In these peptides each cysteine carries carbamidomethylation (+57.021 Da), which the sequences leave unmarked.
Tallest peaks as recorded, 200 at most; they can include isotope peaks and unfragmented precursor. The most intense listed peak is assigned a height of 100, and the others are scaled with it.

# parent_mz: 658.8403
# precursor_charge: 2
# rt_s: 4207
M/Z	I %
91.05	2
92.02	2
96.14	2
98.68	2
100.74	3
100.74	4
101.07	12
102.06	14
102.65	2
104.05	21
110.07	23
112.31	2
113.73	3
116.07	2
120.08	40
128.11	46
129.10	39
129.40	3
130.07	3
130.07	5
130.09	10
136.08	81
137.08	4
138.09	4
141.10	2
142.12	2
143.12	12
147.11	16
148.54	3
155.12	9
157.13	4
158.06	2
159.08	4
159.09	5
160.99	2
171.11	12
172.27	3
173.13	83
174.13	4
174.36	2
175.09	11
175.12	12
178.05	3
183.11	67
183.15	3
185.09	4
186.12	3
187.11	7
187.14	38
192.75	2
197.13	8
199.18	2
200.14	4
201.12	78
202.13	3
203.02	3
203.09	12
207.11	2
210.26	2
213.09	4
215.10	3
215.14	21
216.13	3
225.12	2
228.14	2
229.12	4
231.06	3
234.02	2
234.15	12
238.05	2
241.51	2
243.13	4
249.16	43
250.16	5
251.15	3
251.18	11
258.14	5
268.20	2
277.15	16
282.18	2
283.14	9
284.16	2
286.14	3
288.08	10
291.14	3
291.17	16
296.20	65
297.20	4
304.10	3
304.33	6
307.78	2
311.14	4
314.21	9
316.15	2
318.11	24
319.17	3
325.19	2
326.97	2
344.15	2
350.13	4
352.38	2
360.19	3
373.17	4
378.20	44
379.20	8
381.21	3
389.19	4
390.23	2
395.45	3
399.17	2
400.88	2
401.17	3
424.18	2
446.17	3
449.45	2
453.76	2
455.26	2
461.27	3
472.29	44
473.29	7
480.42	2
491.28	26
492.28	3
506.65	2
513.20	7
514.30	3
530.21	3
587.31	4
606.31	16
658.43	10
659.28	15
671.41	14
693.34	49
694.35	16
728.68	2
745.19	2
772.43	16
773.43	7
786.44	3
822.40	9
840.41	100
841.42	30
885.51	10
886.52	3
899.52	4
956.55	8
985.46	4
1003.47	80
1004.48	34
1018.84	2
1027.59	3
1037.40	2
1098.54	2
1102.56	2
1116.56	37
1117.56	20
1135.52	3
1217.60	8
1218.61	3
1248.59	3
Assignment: VTLYFSDISGSK
Confidence in the match: confident, 99%
Modified residues: none
Formula: C60H93N13O20
Calculated mass: 1315.6660 Da
Matched intensity: 66%
Bonds covered: 11 of 11
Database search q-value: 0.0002
Residues whose order the peaks leave open: none
Peak identities: 147.11 is y1, 234.15 is y2, 291.17 is y3, 378.20 is y4, 491.28 is y5, 606.31 is y6, 693.34 is y7, 840.41 is y8, 1003.47 is y9, 1116.56 is y10, 1217.60 is y11, 201.12 is b2, 314.21 is b3, 129.10 is y1-H2O, 130.09 is y1-NH3, 216.13 is y2-H2O, 360.19 is y4-H2O, 822.40 is y8-H2O, 985.46 is y9-H2O, 1098.54 is y10-H2O, 183.11 is b2-H2O, 296.20 is b3-H2O, 173.13 is a2, 187.14 is internal TL-CO, 197.13 is internal TL-H2O, 215.14 is internal TL, 229.12 is internal DI, 249.16 is internal LY-CO, 258.14 is internal ISG, 277.15 is internal LY, 283.14 is internal YF-CO, 311.14 is internal YF, 316.15 is internal SDI, 350.13 is internal FSD, 373.17 is internal DISG, 513.20 is internal YFSD, 120.08 is imm. F, 136.08 is imm. Y, 137.08 is imm. Y 13C, 174.13 is a2 13C, 202.13 is b2 13C, 250.16 is internal LY-CO 13C, 297.20 is b3-H2O 13C, 379.20 is y4 13C, 492.28 is y5 13C, 694.35 is y7 13C, 841.42 is y8 13C, 1004.48 is y9 13C, 1117.56 is y10 13C, 1218.61 is y11 13C

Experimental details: Proteolytic enzyme: trypsin. The instrument used was Q Exactive.